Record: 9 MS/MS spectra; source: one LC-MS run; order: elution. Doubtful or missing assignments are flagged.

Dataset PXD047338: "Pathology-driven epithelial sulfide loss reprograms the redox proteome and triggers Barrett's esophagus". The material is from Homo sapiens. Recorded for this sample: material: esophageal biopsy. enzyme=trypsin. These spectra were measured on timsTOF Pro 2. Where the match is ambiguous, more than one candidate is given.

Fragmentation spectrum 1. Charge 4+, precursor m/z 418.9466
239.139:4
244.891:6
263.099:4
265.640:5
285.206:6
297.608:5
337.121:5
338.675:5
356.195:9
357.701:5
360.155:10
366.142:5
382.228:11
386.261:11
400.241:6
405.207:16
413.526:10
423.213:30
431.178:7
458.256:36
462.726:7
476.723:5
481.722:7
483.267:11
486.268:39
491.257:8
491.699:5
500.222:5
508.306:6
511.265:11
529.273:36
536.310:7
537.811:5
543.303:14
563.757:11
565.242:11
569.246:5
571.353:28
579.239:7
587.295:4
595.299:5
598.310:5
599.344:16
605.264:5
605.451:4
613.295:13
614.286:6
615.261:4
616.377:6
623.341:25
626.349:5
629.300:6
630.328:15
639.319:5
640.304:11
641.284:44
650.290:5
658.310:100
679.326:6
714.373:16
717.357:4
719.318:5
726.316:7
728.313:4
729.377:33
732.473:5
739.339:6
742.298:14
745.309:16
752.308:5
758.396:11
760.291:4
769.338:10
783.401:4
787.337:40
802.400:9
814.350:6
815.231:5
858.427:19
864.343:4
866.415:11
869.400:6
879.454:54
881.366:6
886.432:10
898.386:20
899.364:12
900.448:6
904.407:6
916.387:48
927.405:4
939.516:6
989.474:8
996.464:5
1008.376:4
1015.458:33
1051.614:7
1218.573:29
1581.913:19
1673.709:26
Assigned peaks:
- 285.21: b2
- 423.21: y3-NH3
- 500.22: b11 3+
- 511.27: b4-H2O
- 529.27: b4
- 563.76: y8-H2O 2+
- 640.30: b5-H2O
- 641.28: b5-NH3
- 658.31: b5
- 769.34: y5-H2O
- 787.34: y5
- 858.43: a7
- 869.40: b7-NH3
- 886.43: b7
- 898.39: y6-H2O
- 899.36: y6-NH3
- 916.39: y6
- 1015.46: b8
Potential peptides:
* RKEDEVEEW[+31.9898]QHR (high)
Elemental formula: C69H105N23O26
Organism: Homo sapiens

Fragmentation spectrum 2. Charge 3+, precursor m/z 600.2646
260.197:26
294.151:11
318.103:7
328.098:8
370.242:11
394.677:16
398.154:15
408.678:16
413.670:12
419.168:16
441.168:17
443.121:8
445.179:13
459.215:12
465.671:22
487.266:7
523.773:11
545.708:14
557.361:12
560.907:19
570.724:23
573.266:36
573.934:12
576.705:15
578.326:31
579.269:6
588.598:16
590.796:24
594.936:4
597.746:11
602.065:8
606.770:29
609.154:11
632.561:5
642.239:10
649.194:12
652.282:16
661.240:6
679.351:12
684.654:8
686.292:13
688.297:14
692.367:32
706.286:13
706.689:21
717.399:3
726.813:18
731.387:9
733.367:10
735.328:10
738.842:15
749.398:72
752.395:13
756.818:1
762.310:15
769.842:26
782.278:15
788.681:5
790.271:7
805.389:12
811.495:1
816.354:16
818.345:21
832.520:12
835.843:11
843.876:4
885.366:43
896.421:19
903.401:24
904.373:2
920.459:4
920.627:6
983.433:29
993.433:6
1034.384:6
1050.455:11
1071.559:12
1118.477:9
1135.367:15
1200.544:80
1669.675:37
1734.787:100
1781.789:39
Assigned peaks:
- 260.20: y2
- 408.68: b7 2+
- 545.71: b10-NH3 2+
- 573.27: b5
- 578.33: y4
- 688.30: b6
- 692.37: y5
- 706.29: b12 2+
- 726.81: y12-NH3 2+
- 735.33: y12 2+
- 749.40: y6
- 769.84: y13-H2O 2+
- 816.35: b7
- 818.35: b14-NH3 2+
- 885.37: b8-H2O
- 896.42: y7
- 903.40: b8
Potential peptides:
* NKSNEDQSM[+15.9949]GNW[+3.9949]QIK (high)
Elemental formula: C72H115N23O29S
Organism: Homo sapiens

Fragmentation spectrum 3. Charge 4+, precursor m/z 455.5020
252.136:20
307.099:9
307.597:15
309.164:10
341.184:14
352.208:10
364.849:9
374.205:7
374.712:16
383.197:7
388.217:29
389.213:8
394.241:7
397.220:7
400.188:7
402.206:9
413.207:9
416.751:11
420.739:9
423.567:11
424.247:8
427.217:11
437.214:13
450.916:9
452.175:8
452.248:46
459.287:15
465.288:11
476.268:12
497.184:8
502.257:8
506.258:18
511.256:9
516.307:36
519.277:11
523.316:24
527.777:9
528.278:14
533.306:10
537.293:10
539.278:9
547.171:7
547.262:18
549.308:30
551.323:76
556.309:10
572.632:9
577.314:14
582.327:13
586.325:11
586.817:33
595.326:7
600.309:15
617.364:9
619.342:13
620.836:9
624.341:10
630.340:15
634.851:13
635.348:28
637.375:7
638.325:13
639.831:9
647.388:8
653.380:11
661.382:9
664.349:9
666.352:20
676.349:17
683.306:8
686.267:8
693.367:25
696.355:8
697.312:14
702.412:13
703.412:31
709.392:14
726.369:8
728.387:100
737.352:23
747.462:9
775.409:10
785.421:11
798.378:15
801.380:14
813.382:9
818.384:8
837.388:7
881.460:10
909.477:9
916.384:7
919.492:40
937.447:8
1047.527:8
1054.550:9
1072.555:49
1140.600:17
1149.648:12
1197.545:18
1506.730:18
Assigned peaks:
- 388.22: y4
- 423.57: y12 3+
- 452.25: b5
- 516.31: y5
- 527.78: y10-H2O 2+
- 528.28: y10-NH3 2+
- 533.31: b6-H2O
- 537.29: b11-H2O 2+
- 551.32: b6
- 577.31: y11-H2O 2+
- 586.33: y11 2+
- 634.85: y12 2+
- 728.39: y7
- 1054.55: y10-H2O
- 1072.56: y10
Potential peptides:
* SLT[-18.0106]PAVPVESKPDKPSGK (very low)
* S[-18.0106]LTPAVPVESKPDKPSGK (very low)
The doubt is over which residue is modified.

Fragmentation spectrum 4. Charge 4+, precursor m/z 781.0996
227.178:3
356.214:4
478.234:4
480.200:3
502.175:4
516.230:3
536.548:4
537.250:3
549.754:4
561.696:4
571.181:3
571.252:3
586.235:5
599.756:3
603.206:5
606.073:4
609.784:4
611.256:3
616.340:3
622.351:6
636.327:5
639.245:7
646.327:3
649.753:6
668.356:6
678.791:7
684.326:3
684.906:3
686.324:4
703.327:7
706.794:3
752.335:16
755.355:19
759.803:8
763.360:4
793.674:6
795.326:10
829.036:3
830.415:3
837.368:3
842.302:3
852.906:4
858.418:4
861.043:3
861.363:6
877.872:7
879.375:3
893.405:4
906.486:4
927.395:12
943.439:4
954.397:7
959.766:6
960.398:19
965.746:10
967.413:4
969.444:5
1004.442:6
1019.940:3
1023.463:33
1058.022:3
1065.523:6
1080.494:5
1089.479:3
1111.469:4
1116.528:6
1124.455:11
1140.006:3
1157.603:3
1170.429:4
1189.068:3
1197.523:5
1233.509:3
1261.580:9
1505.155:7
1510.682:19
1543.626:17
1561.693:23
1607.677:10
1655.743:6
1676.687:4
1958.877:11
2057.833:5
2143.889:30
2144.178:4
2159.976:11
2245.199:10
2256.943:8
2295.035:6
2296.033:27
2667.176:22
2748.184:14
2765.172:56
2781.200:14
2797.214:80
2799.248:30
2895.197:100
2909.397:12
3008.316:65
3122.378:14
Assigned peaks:
- 227.18: b2
- 356.21: b3
- 636.33: y6
- 684.33: b13 2+
- 755.36: y15-H3PO4 2+
- 795.33: y15-H2O 2+
- 877.87: y16 2+
- 965.75: y27 3+
- 1019.94: y19-H2O 2+
- 1023.46: y20-H3PO4 2+
- 1065.52: b10
- 1197.52: y22 2+
- 1607.68: y15
- 1958.88: y19-H3PO4
- 2143.89: y20
- 2256.94: y21
- 2296.03: y22-H3PO4
- 2748.18: y26-H2O
- 2797.21: y27-H3PO4
- 2895.20: y27
- 3008.32: y28
Potential peptides:
* LLEGEDAHLSSSQFSS[+79.9663]GSQSSRDVTSSSR (very low)
* LLEGEDAHLSSSQFSSGS[+79.9663]QSSRDVTSSSR (very low)
* LLEGEDAHLSSSQFS[+79.9663]SGSQSSRDVTSSSR (very low)
* LLEGEDAHLSSSQFSSGSQS[+79.9663]SRDVTSSSR (very low)
The doubt is over which residue is modified.

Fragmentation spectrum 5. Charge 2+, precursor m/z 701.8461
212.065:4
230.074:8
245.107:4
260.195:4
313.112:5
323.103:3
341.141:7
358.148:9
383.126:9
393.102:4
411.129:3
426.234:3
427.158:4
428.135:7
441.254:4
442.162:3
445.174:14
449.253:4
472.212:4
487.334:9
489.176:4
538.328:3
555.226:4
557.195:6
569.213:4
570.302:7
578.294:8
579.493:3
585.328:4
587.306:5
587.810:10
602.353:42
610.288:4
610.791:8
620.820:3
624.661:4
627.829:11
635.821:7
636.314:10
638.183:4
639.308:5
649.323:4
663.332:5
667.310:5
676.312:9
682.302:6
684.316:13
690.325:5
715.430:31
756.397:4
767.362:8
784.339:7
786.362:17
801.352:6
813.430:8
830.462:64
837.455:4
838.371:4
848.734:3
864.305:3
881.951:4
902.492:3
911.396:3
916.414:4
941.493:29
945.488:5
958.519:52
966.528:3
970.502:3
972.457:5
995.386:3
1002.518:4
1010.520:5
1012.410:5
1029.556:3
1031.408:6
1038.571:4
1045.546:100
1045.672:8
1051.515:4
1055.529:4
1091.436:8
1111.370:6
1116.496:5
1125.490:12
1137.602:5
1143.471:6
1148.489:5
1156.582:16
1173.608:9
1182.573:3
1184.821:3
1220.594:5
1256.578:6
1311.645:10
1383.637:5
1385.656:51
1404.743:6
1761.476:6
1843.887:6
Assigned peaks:
- 212.07: b2-H2O
- 230.07: b2
- 260.20: y2
- 427.16: b4-H2O
- 428.14: b4-NH3
- 445.17: b4
- 555.23: b5-H2O
- 578.29: y10-H2O 2+
- 585.33: y5-NH3
- 587.31: y10 2+
- 602.35: y5
- 635.82: y11-H2O 2+
- 636.31: y11-NH3 2+
- 715.43: y6
- 801.35: b7
- 813.43: y7-NH3
- 830.46: y7
- 941.49: y8-NH3
- 958.52: y8
- 1012.41: b9-H2O
- 1045.55: y9
- 1125.49: b10-H2O
- 1143.47: b10
- 1156.58: y10-NH3
- 1173.61: y10
- 1256.58: b11
Potential peptides:
* NN[+0.9840]QSQDLDNLIK (low)
* N[+0.9840]NQSQDLDNLIK (low)
The doubt is over which residue is modified.
Organism: Homo sapiens

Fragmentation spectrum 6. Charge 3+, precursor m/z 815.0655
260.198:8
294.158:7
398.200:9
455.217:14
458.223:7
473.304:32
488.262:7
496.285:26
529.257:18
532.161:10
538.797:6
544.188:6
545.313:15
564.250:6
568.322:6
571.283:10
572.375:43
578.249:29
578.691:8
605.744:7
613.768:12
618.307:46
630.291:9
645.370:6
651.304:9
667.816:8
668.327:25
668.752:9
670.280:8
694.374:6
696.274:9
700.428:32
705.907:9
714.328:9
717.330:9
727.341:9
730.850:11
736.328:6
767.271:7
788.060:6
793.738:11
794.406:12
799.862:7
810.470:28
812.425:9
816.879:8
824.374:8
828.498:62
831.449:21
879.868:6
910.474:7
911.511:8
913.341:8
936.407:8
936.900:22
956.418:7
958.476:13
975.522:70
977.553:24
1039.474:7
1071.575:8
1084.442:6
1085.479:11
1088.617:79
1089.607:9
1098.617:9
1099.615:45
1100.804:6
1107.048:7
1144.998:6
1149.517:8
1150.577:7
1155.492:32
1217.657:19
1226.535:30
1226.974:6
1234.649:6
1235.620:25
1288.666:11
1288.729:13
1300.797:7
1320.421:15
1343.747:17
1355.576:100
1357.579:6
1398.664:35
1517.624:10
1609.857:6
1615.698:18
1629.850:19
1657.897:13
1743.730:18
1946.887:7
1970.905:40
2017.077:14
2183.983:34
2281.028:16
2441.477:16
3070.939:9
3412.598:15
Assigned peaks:
- 260.20: y2
- 473.30: y4
- 488.26: y8 2+
- 496.29: b5
- 572.38: y5
- 578.25: b12 2+
- 613.77: b13 2+
- 651.30: b7-NH3
- 668.33: b7
- 700.43: y6
- 828.50: y7
- 936.41: b18 2+
- 975.52: y8
- 1071.58: y9-NH3
- 1084.44: b11
- 1088.62: y9
- 1149.52: y22-NH3 2+
- 1155.49: b12
- 1217.66: y10
- 1226.54: b13
- 1355.58: b14
- 1615.70: b16
- 1743.73: b17
- 1970.91: b19
- 2183.98: b21
Potential peptides:
* KNPGVGN[+0.9840]GDDEAAELM[+15.9949]QQVNVLK (high)
Elemental formula: C101H167N29O39S
Organism: Homo sapiens

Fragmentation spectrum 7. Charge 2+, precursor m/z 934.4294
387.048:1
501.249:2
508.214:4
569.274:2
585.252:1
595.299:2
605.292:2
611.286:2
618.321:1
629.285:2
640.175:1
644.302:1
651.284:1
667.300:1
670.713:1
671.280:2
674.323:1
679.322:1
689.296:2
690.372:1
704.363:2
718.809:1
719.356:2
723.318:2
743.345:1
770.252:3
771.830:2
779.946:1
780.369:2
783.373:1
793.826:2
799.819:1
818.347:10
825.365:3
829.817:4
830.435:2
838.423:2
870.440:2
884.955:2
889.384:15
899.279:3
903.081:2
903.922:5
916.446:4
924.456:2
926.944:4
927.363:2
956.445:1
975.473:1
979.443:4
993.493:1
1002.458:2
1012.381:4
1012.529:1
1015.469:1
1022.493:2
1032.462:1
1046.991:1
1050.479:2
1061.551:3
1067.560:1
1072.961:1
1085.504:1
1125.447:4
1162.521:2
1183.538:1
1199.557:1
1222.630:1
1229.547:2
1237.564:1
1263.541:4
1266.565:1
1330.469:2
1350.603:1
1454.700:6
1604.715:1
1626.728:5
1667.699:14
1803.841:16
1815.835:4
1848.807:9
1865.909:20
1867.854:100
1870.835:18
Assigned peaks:
- 508.21: y4
- 671.28: y5
- 818.35: y6
- 825.37: y14-H2O 2+
- 889.38: y7
- 979.44: b9
- 1002.46: y8
- 1022.49: a10
- 1032.46: b10-H2O
- 1050.48: b10
- 1667.70: y14
Potential peptides:
* TVGMLSNM[+31.9898]IAFYDM[+15.9949]AR (very low)
* TVGM[+31.9898]LSNMIAFYDM[+15.9949]AR (very low)
The doubt is over which residue is modified.

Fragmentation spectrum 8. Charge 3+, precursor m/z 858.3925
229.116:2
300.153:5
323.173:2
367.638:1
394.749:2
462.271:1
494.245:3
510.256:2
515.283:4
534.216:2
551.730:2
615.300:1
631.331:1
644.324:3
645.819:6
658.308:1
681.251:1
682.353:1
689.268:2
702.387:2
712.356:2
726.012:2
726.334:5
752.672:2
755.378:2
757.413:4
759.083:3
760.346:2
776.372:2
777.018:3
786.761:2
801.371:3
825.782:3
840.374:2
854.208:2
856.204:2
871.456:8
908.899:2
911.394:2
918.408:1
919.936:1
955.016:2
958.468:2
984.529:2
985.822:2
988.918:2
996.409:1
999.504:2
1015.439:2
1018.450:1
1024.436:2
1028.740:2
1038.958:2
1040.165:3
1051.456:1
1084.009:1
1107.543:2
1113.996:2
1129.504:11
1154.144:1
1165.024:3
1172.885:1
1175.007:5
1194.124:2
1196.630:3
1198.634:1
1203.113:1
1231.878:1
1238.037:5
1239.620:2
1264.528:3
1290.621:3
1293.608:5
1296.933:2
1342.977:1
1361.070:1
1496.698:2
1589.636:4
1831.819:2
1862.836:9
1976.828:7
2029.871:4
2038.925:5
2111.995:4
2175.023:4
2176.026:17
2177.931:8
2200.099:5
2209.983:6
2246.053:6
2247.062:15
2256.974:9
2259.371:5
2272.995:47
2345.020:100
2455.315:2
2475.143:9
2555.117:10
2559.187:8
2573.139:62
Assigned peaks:
- 229.12: b2
- 300.15: b3
- 515.28: y5
- 644.32: y6
- 689.27: b12 2+
- 712.36: b7
- 757.41: y7
- 871.46: y8
- 984.53: y9
- 988.92: y17 2+
- 1165.02: b22-H3PO4 2+
- 1196.63: y11
- 1589.64: b14
- 1831.82: b17-H3PO4
- 1976.83: y17
- 2176.03: y20-H3PO4
- 2247.06: y21-H3PO4
- 2256.97: y20-NH3
- 2345.02: y21
- 2573.14: precursor
Potential peptides:
* VEAPSLDVHM[+15.9949]DS[+79.9663]PDINIEGPDVK (high)
Elemental formula: C106H170N27O43PS
Organism: Homo sapiens

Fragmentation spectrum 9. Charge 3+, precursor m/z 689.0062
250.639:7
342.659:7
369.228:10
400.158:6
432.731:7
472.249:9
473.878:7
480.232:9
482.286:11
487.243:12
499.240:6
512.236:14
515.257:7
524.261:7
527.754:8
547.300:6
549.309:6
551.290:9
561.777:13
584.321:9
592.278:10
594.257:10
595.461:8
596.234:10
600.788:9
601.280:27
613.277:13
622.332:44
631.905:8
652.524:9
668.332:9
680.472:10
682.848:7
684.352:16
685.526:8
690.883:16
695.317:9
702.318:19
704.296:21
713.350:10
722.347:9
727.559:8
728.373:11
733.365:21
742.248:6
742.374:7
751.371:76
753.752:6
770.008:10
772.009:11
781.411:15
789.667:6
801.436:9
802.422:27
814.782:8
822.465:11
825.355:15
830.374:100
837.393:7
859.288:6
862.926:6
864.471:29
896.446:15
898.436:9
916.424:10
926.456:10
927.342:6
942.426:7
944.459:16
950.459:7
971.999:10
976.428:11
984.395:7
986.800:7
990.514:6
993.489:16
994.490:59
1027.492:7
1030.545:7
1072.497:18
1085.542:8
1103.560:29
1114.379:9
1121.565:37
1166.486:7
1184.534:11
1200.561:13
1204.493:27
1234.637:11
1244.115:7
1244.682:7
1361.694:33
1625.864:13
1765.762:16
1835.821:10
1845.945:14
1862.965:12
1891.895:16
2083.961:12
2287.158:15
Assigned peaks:
- 342.66: b6-H2O 2+
- 432.73: y7 2+
- 527.75: b9-NH3 2+
- 551.29: y4
- 592.28: b10-NH3 2+
- 600.79: b10 2+
- 622.33: y5
- 702.32: b6
- 733.37: y6-H2O
- 751.37: y6
- 830.37: b7
- 864.47: y7
- 993.49: y8
- 994.49: y8 M+1
- 1103.56: y9-H2O
- 1121.57: y9
- 1200.56: b10
- 1234.64: y10
Potential peptides:
* THFTSQQLQELEATFQR picked at isotope +1 (high)
Elemental formula: C90H138N26O30